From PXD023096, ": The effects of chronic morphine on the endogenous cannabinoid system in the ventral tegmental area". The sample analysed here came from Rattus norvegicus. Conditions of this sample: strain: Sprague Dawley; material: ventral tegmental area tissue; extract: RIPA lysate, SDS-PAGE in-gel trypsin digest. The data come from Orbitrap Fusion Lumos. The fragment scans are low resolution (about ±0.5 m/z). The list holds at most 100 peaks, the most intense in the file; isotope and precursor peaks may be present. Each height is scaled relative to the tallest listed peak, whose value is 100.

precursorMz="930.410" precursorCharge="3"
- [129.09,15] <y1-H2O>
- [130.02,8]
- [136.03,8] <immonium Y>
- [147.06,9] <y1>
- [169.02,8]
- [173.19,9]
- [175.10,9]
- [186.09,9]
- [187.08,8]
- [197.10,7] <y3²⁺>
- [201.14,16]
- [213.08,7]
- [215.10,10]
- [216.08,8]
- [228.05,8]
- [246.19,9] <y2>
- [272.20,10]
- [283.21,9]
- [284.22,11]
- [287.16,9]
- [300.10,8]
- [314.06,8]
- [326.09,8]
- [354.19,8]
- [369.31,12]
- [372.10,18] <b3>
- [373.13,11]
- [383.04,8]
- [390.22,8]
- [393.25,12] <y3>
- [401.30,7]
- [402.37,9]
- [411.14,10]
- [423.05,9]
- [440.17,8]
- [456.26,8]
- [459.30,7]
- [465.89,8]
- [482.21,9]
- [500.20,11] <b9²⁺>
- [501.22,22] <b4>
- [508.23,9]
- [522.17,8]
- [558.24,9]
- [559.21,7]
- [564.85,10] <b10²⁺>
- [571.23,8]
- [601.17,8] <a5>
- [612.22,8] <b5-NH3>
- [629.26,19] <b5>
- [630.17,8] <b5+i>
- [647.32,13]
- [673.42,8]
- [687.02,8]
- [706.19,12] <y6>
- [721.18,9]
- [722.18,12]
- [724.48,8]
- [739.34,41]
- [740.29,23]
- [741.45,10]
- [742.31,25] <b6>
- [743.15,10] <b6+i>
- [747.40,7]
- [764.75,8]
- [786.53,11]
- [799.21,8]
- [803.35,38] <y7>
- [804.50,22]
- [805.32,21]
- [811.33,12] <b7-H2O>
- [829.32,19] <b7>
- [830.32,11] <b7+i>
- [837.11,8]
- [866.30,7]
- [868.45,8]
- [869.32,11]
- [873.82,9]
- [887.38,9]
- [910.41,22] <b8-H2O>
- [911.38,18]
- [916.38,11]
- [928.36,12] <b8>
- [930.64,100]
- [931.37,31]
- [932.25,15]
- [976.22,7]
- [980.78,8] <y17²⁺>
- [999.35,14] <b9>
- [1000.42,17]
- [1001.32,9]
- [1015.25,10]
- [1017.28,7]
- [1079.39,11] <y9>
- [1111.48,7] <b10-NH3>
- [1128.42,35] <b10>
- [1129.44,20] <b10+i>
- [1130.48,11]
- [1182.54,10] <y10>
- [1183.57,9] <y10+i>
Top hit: AYHEQLSVAEIT(ph)NACFEPANQM(ox)VK (confidence 99%)
Mods: phosphorylation on T12 and oxidation on M22
Elemental formula: C117H182N31O42PS2
Calculated mass: 2788.2238 Da
Backbone bonds with an ion: 15 of 23
Neutral mass: 2788.208 Da
Stretches of unproven order: A1-H3, I11-A14, F16-E17, A19-Q21